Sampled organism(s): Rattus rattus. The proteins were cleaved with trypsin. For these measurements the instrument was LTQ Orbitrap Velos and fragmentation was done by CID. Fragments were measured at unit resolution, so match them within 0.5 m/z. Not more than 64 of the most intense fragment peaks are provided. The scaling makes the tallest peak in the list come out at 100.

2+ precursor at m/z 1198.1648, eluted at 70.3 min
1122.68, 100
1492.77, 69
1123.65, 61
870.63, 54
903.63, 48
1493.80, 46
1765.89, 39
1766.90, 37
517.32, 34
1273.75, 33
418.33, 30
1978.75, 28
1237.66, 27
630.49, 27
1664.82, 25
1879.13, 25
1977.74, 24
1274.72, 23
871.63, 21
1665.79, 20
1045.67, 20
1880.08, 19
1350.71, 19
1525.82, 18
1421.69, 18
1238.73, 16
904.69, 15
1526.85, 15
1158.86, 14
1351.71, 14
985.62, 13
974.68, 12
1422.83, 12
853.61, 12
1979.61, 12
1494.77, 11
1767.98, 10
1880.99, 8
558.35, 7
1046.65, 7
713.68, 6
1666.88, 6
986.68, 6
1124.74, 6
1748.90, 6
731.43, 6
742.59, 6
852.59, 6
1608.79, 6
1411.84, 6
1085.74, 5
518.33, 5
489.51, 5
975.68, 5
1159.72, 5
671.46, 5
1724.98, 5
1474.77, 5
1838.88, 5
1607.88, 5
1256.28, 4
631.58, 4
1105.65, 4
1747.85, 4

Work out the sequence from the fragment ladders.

The precursor ion (m/z 1198.1648, charge 2+) has a neutral mass of 2394.315 Da.

The y ions, taken from the C-terminus, build up from water plus a proton (19.018):
y 558.35: +539.33 = a gap (residues unknown)
y 671.46: +113.11 = L/I
y 742.59: +71.13 = A
y 870.63: +128.04 = Q
y 985.62: +114.99 = D
y 1122.68: +137.06 = H
y 1237.66: +114.98 = D
y 1350.71: +113.05 = L/I
y 1421.69: +70.98 = A
y 1492.77: +71.08 = A
y 1607.88: +115.11 = D
y 1664.82: +56.94 = G
y 1765.89: +101.07 = T
y 1879.13: +113.24 = L/I
Going from the last y ion to the whole peptide (MH+): 516.19 = a gap (could be D + P, or L/I + V, after taking off the terminal +304.21, in either order)

b ladder from the N-terminus, baseline proton = 1.007:
b1 418.33: +417.32 = L/I with the terminal +304.21
b2 517.32: +98.99 = V
b3 630.49: +113.17 = L/I
b4 731.43: +100.94 = T
b6 903.63: +172.20 = a gap (could be A + T, or D + G, in either order)
b7 974.68: +71.05 = A
b8 1045.67: +70.99 = A
b9 1158.86: +113.19 = L/I
b10 1273.75: +114.89 = D
b12 1525.82: +252.07 = a gap (could be D + H, in either order)
b14 1724.98: +199.16 = a gap (could be A + Q, in either order)

So far the sequence reads [+304.2054]-LVLTGDAALDHDQAL<gap 539.33>, with masses in place of the unread parts. I and L are not distinguished.

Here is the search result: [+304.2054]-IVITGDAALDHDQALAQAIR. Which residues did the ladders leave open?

- AQAIR: calculated 539.318, observed 539.33
The peptide's calculated mass is 2394.317 Da.

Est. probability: 99%
Assignments:
558.35: y5
671.46: y6
742.59: y7
870.63: y8
985.62: y9
1122.68: y10
1237.66: y11
1350.71: y12
1421.69: y13
1492.77: y14
1607.88: y15
1664.82: y16
1765.89: y17
1879.13: y18
418.33: b1
517.32: b2
630.49: b3
731.43: b4
903.63: b6
974.68: b7
1045.67: b8
1158.86: b9
1273.75: b10
1525.82: b12
1724.98: b14
852.59: y8-18
1105.65: y10-17
1474.77: y14-18
1747.85: y17-18
1748.90: y17-17
713.68: b4-18
489.51: a2
518.33: b2+i
631.58: b3+i
871.63: y8+i
904.69: b6+i
975.68: b7+i
986.68: y9+i
1046.65: b8+i
1123.65: y10+i
1159.72: b9+i
1238.73: y11+i
1274.72: b10+i
1351.71: y12+i
1422.83: y13+i
1493.80: y14+i
1526.85: b12+i
1608.79: y15+i
1665.79: y16+i
1766.90: y17+i
1880.08: y18+i